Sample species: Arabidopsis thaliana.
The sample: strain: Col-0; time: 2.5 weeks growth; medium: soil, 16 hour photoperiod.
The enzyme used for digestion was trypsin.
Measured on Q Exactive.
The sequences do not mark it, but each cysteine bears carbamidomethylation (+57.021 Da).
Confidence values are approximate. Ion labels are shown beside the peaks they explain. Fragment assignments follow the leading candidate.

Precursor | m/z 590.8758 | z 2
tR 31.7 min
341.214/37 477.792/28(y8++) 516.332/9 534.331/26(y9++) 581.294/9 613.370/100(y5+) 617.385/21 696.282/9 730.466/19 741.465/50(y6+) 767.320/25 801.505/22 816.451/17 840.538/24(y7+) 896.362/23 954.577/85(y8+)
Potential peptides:
1) IINVKPLIDR (0.99)
Calculated monoisotopic mass: 1179.7339 Da | Precursor error: +2.6 ppm | Intensity explained: 62% | Cleavages seen: 5 of 9 | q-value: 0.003 | Neutral mass: 1179.737 Da | Stretches of unproven order: P6-R10